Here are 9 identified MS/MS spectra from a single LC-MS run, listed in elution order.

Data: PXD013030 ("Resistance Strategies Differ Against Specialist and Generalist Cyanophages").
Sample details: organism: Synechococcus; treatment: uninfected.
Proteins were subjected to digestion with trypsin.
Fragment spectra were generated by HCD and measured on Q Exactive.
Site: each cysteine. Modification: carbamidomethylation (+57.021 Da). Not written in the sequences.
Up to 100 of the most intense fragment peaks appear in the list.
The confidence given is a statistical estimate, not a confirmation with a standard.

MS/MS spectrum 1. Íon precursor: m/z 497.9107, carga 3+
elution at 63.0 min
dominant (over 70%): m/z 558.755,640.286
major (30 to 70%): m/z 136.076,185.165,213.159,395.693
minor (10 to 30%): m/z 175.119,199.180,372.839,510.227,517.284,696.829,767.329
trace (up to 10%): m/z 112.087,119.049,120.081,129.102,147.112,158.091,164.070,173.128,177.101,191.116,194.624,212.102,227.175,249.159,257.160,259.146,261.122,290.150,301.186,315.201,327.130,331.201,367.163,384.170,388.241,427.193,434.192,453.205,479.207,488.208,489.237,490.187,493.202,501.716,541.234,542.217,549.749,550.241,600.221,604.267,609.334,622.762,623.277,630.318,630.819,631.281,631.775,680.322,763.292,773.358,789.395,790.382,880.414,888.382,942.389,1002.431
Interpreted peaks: {"y1": 175.119, "y3": 388.241, "y3^2+": 194.624, "y4": 517.284, "y4^2+": 259.146, "y7": 790.382, "y7^2+": 395.693, "y8^2+": 453.205, "y9^2+": 510.227, "y10^2+": 558.755, "y10^3+": 372.839, "y11^2+": 640.286, "y11^3+": 427.193, "y12^2+": 696.829, "b2": 213.159, "y1-17": 158.091, "y7-17": 773.358, "y8-17": 888.382, "y9-17": 1002.431, "y9-17^2+": 501.716, "y10-18^2+": 549.749, "y10-17^2+": 550.241, "y11-18^2+": 631.281, "y11-17^2+": 631.775, "a2": 185.165, "int PN": 212.102, "int YP": 261.122, "int PND": 327.130, "imm. R-17": 112.087, "imm. Y": 136.076}
Sequences that fit:
* VLYPNDGTDEGRR	99%
Modified residues: none
Share of listed intensity explained: 80%
Bonds covered: 9 of 12
Neutral mass: 1490.710 Da

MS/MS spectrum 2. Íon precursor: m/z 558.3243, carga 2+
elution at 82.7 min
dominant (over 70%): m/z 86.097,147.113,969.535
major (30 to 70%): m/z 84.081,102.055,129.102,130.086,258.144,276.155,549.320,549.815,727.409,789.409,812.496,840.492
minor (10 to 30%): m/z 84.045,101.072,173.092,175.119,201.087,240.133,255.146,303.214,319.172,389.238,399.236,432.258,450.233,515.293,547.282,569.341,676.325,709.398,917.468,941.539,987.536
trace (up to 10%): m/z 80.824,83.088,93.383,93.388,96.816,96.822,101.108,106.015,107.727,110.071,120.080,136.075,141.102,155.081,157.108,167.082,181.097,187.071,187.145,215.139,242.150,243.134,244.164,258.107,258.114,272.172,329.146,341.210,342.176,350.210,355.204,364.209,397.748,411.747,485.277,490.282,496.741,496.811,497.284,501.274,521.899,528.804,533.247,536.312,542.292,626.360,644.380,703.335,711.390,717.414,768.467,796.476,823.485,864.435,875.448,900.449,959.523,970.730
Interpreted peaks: {"y1": 147.113, "y2": 276.155, "y3": 389.238, "y4": 490.282, "y7": 717.414, "b3": 399.236, "b5": 569.341, "b6": 626.360, "b7": 727.409, "b7^2+": 364.209, "b8": 840.492, "b9": 969.535, "b9^2+": 485.277, "y1-18": 129.102, "y1-17": 130.086, "y2-18": 258.144, "y7-18^2+": 350.210, "y9-18": 941.539, "b7-18": 709.398, "b7-18^2+": 355.204, "b8-18^2+": 411.747, "a8": 812.496, "precursor-18^2+": 549.320, "precursor-17^2+": 549.815, "int EG": 187.071, "int TI-28": 187.145, "int TI": 215.139, "int IE": 243.134, "imm. E-18": 84.045, "imm. K-17": 84.081, "imm. L/I": 86.097, "imm. K": 101.108, "imm. E": 102.055}
Sequences that fit:
* RIEGLGTIEK	99%
Modified residues: none
Share of listed intensity explained: 66%
Bonds covered: 6 of 9
Neutral mass: 1114.634 Da
Likely also present: AEQLEDLGSR, 2+, precursor 559.28. Ions: y1 175.119, b2 201.087, y3 319.172, b3 329.146, y4 432.258, y5 547.282, y6 676.325, y7 789.409, y8 917.468

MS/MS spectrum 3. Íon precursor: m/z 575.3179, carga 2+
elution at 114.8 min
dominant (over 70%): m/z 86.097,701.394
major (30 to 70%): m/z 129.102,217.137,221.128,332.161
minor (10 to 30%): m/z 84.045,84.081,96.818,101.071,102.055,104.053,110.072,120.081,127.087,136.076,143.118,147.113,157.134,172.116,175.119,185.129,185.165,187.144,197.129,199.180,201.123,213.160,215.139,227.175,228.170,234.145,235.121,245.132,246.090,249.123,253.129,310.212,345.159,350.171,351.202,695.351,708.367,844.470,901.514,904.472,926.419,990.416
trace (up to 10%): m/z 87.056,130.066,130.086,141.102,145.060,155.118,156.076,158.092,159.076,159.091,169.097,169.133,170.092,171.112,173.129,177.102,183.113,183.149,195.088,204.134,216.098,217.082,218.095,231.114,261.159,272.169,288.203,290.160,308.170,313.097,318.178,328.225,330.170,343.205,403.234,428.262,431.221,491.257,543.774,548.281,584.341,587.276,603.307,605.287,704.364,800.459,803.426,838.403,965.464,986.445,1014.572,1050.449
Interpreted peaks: {"y1": 175.119, "y4": 491.257, "y6": 701.394, "y6^2+": 351.202, "y7": 800.459, "y8": 901.514, "b2": 249.123, "b3": 350.171, "y1-17": 158.092, "b2-18": 231.114, "b3-18": 332.161, "a2": 221.128, "int VPI": 310.212, "imm. Q-17": 84.045, "imm. L/I": 86.097, "imm. Q": 101.071, "imm. F": 120.081}
Sequences that fit:
* TFTVPIQSTR	99%
Modified residues: none
Share of listed intensity explained: 35%
Bonds covered: 5 of 9
Neutral mass: 1148.621 Da

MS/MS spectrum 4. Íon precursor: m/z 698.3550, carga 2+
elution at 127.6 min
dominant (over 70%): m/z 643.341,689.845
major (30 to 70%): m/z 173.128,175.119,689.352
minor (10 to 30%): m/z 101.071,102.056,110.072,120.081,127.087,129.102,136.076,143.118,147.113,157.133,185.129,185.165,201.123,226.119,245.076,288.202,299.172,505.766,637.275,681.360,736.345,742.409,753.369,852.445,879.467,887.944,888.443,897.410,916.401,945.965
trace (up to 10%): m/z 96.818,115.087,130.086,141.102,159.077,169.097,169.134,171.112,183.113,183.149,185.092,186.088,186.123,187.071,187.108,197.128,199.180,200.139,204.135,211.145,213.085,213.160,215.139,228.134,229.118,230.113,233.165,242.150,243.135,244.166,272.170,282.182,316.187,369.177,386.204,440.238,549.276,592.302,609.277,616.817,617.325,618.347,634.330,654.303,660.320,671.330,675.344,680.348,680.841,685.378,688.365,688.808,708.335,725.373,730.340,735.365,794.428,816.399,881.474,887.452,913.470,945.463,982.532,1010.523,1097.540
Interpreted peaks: {"y1": 175.119, "y2": 288.202, "y5": 643.341, "y6": 742.409, "y7": 879.467, "y7^2+": 440.238, "y9": 1097.540, "y9^2+": 549.276, "y11^2+": 634.330, "b2": 186.088, "b3": 299.172, "b4": 386.204, "b6": 654.303, "b7": 753.369, "b4-17": 369.177, "b6-17": 637.275, "b7-18": 735.365, "b7-17": 736.345, "a1": 101.071, "a7": 725.373, "precursor-18^2+": 689.352, "precursor-17^2+": 689.845, "imm. E": 102.056, "imm. H": 110.072}
Sequences that fit:
* QGLSMHVPEELR	99%
Modified residues: none
Share of listed intensity explained: 39%
Bonds covered: 9 of 11
Neutral mass: 1394.695 Da

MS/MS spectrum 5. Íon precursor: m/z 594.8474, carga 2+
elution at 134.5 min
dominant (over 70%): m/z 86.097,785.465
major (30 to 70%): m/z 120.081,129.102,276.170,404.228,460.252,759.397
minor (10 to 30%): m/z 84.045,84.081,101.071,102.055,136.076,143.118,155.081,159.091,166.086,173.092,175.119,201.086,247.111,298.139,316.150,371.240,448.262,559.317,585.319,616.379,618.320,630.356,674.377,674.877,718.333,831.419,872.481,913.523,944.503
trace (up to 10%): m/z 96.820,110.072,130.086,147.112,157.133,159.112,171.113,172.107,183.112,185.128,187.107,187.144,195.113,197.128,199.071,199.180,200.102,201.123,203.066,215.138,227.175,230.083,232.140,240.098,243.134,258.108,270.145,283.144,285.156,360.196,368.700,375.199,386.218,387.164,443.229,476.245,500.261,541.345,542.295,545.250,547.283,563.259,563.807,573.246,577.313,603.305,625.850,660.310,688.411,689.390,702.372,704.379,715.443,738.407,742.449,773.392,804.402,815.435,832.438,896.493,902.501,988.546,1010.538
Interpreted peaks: {"y1": 175.119, "y3": 371.240, "y5": 541.345, "y6": 688.411, "y7": 785.465, "y8": 913.523, "b2": 276.170, "b3": 404.228, "y8-17": 896.493, "b3-18": 386.218, "imm. Q-17": 84.045, "imm. K-17": 84.081, "imm. L/I": 86.097, "imm. Q": 101.071, "imm. F": 120.081}
Sequences that fit:
* FKQPFGLPVR	99%
Modified residues: none
Share of listed intensity explained: 33%
Bonds covered: 6 of 9
Neutral mass: 1187.680 Da
Likely also present: VM(ox)IIDLDAER, 2+, precursor 595.81. Ions: b2 247.111, b3 360.196, y3 375.199, y5 603.305, y6 718.333, y7 831.419, y8 944.503

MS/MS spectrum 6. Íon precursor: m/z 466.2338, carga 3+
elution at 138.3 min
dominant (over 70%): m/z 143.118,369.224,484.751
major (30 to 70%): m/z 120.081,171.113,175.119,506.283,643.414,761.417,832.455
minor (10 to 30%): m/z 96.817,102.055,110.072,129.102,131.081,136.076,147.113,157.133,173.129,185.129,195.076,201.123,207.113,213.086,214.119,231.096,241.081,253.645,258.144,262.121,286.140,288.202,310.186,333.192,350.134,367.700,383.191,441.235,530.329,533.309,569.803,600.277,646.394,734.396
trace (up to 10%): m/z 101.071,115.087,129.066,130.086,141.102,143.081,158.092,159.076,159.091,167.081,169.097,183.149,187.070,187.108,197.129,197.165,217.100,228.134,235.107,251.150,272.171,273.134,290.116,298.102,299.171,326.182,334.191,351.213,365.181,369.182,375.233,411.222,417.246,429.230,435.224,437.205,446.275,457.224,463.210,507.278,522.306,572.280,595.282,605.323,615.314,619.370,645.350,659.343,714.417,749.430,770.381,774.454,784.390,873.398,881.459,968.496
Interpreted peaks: {"y1": 175.119, "y2": 272.171, "y3": 369.224, "y4": 506.283, "y4^2+": 253.645, "y5": 619.370, "y5^2+": 310.186, "y6": 734.396, "y6^2+": 367.700, "y7": 881.459, "y7^2+": 441.235, "y8": 968.496, "y8^2+": 484.751, "y10^2+": 569.803, "y1-17": 158.092, "y3-18": 351.213, "b2-18": 241.081, "b3-18": 298.102, "b8-18": 873.398, "a1": 102.055, "a2": 231.096, "int GIS": 258.144, "int SFD": 350.134, "imm. H": 110.072, "imm. F": 120.081}
Sequences that fit:
* EEGISFDIHPPR	99%
Modified residues: none
Share of listed intensity explained: 37%
Bonds covered: 9 of 11
Neutral mass: 1395.680 Da

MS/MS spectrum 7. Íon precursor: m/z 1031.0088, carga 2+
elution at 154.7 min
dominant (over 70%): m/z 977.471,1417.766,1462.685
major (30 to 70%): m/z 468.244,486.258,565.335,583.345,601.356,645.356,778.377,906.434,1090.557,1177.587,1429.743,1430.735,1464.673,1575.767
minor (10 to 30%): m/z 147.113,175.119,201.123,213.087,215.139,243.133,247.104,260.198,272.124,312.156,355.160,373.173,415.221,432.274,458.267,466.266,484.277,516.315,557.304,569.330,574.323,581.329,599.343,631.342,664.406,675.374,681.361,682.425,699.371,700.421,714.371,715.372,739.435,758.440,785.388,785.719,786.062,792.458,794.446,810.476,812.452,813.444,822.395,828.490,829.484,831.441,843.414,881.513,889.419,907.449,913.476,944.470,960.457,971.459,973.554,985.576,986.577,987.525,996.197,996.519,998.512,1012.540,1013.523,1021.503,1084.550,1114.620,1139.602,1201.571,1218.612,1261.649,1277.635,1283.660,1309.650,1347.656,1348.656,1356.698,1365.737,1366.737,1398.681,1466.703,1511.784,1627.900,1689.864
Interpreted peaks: {"y1": 147.113, "y2": 260.198, "y4": 516.315, "y5": 631.342, "y6": 778.377, "y7": 906.434, "y8": 977.471, "y9": 1090.557, "y10": 1218.612, "y11": 1347.656, "y12": 1462.685, "y13": 1575.767, "b3": 272.124, "b4": 373.173, "b5": 486.258, "b6": 599.343, "b7": 714.371, "b8": 843.414, "b9": 971.459, "b10": 1084.550, "b12": 1283.660, "y7-17": 889.419, "y8-64": 913.476, "y8-17": 960.457, "y12-64": 1398.681, "b4-18": 355.160, "b5-18": 468.244, "b6-18": 581.329, "int AETL": 415.221, "y11 M+1": 1348.656}
Sequences that fit:
* AAETLIDEQIAQM(ox)DQQLK	99%
Modified residues: oxidation on M13
Share of listed intensity explained: 38%
Bonds covered: 14 of 17
Neutral mass: 2060.003 Da

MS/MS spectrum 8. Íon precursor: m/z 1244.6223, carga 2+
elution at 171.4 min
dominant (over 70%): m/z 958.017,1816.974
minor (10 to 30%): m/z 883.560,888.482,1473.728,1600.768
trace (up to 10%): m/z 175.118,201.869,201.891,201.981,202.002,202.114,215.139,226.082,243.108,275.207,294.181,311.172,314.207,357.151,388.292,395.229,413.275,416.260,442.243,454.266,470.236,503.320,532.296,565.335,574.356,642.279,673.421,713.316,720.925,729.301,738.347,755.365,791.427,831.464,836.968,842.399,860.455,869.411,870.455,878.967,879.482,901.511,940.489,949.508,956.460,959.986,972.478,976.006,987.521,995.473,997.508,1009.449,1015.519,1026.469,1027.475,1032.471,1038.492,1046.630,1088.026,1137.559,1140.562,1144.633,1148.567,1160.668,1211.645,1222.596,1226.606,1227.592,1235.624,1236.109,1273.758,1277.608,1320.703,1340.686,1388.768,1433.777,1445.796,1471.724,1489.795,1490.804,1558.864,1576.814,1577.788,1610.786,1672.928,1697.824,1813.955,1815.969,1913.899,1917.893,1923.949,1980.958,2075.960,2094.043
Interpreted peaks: {"y2": 294.181, "y3": 395.229, "y5": 565.335, "y8": 888.482, "y10": 1148.567, "y11": 1277.608, "y13": 1473.728, "y14": 1610.786, "y17": 1917.893, "y19": 2075.960, "y19^2+": 1038.492, "y20^2+": 1088.026, "y21^2+": 1137.559, "b2": 215.139, "b3": 314.207, "b4": 413.275, "b8": 791.427, "b10": 1015.519, "b12": 1211.645, "b13": 1340.686, "b14": 1471.724, "b15": 1600.768, "b16": 1697.824, "b9-18": 860.455, "b10-18": 997.508, "a10": 987.521, "precursor-18^2+": 1235.624, "precursor-17^2+": 1236.109}
Sequences that fit:
* TLVVSAGYSHPVEMEPPEGITFK	99%
Modified residues: none
Share of listed intensity explained: 29%
Bonds covered: 15 of 22
Neutral mass: 2487.230 Da

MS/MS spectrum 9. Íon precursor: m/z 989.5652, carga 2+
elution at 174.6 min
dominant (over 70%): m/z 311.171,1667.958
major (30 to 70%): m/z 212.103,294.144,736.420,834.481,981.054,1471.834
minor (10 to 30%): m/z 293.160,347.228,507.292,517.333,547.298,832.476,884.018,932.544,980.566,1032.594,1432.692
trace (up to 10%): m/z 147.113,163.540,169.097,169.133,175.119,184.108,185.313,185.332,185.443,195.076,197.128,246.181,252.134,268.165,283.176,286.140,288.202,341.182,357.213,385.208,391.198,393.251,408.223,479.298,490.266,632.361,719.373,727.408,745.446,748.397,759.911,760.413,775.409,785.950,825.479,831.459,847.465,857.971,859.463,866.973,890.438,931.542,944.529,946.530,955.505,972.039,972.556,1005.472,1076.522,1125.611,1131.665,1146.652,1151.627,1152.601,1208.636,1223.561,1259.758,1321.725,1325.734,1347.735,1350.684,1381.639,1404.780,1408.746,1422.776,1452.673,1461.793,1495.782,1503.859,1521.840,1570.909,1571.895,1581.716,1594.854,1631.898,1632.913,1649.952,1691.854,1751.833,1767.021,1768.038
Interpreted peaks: {"y1": 147.113, "y2": 246.181, "y3": 347.228, "y5": 517.333, "y6": 632.361, "y7": 745.446, "y8": 832.476, "y9": 931.542, "y10": 1032.594, "y11": 1131.665, "y12": 1259.758, "y14": 1471.834, "y14^2+": 736.420, "y15": 1570.909, "y15^2+": 785.950, "y16": 1667.958, "y16^2+": 834.481, "y17": 1767.021, "y17^2+": 884.018, "y18^2+": 932.544, "b2": 212.103, "b3": 311.171, "b4": 408.223, "b5": 507.292, "b7": 719.373, "b8": 847.465, "b9": 946.530, "b11": 1146.652, "b14": 1461.793, "b15^2+": 759.911, "b16": 1631.898, "b17^2+": 866.973, "y14-18^2+": 727.408, "y16-18": 1649.952, "y16-18^2+": 825.479, "b2-17": 195.076, "b3-18": 293.160, "b3-17": 294.144, "b4-17": 391.198, "b5-17": 490.266, "b17-18^2+": 857.971, "a2": 184.108, "a3": 283.176, "a5": 479.298, "precursor-18^2+": 980.566, "precursor-17^2+": 981.054, "int PV-28": 169.133, "int PV": 197.128, "int LDG": 286.140, "int PDK": 341.182, "int PVPV": 393.251, "b15^2+ M+1": 760.413, "b16 M+1": 1632.913, "y17 M+1": 1768.038}
Sequences that fit:
* NPVPVPDKVTVSLDGLTVK	99%
Modified residues: none
Share of listed intensity explained: 81%
Bonds covered: 17 of 18
Neutral mass: 1977.116 Da